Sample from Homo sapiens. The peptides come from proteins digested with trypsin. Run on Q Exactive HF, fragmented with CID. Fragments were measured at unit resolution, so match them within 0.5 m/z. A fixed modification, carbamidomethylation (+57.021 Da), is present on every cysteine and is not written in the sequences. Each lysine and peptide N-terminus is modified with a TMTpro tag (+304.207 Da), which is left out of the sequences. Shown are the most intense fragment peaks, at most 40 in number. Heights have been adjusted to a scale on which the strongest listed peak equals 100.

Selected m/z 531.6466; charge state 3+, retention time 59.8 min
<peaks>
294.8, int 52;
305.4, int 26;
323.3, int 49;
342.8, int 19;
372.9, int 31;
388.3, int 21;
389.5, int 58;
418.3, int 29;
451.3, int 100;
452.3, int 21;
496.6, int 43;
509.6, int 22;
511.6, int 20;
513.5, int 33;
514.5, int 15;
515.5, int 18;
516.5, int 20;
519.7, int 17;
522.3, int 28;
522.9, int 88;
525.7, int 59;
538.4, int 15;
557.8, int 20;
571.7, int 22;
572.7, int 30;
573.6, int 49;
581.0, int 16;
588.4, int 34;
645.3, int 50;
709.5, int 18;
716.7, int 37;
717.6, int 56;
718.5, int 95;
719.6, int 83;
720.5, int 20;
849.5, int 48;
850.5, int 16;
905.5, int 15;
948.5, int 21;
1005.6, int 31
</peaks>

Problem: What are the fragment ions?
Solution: y1 at 451.3; parent-H2O+++ at 525.7; y2++ at 294.8; y3 at 645.3; y3++ at 323.3; b5 at 849.5; y2 at 588.4; y4++ at 372.9; b7 at 1005.6; b1 at 418.3; y7-H2O++ at 522.3; b8++ at 571.7; b6 at 948.5; y1 13C at 452.3; b5 13C at 850.5

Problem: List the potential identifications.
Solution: LNTSEVGHK
Probability correct: 0.99

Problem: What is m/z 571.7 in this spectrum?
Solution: The signal at m/z 571.7 is annotated b8++: the first 8 residues (LNTSEVGH), charge 2+.

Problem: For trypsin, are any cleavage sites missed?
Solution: None were missed.

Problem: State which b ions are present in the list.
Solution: b1, b5, b6, b7 and b8.

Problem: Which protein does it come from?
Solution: Synergin gamma (SYNRG, Q9UMZ2), residues 220 to 228.